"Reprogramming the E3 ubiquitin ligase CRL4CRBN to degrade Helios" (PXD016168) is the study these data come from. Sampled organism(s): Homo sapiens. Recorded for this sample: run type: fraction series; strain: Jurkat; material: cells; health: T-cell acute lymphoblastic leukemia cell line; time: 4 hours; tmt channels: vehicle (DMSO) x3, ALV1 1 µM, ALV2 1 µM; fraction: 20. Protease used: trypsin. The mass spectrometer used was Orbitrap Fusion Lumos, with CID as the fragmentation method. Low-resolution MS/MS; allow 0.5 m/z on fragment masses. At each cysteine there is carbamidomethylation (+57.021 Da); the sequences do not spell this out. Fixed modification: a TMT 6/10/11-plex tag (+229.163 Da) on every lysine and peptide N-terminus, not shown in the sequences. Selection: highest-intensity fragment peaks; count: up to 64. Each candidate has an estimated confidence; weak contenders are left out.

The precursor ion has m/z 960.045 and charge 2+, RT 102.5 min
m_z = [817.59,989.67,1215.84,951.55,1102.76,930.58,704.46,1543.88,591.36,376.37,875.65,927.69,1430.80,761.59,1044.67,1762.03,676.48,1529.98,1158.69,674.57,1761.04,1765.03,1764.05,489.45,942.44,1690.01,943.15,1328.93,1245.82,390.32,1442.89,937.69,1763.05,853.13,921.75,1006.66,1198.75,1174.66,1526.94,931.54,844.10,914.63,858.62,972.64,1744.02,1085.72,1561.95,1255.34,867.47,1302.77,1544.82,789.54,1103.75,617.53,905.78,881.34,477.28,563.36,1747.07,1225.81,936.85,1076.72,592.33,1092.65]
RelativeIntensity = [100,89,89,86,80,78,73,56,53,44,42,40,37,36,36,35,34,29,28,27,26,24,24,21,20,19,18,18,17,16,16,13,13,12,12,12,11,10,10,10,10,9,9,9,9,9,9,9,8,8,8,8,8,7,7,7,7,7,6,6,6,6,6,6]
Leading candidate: CSNILLNNSGQIK [0.99]
PTMs: only the fixed ones
Calculated monoisotopic mass: 1918.0712 Da
Explained intensity: 71%
Bond coverage: 12 of 12
Protein: Cyclin-dependent kinase 12 (CDK12, Q9NYV4)
Location: 862-874
Observed mass: 1918.075 Da
Stretches of unproven order: none
Marked peaks: y1 at 376.37, b1 at 390.32, b2 at 477.28, y2 at 489.45, a3 at 563.36, b3 at 591.36, b3 13C at 592.33, y3 at 617.53, y4 at 674.57, a4 at 676.48, b4 at 704.46, y5 at 761.59, a5 at 789.54, b5 at 817.59, y6-NH3 at 858.62, y6 at 875.65, b6 at 930.58, b6 13C at 931.54, y7-NH3 at 972.64, y7 at 989.67, b7 at 1044.67, y8-NH3 at 1085.72, y8 at 1102.76, y8 13C at 1103.75, b8 at 1158.69, y9-NH3 at 1198.75, y9 at 1215.84, b9 at 1245.82, b10 at 1302.77, y10 at 1328.93, b11 at 1430.80, y11 at 1442.89, b12-NH3 at 1526.94, y12 at 1529.98, b12 at 1543.88, b12 13C at 1544.82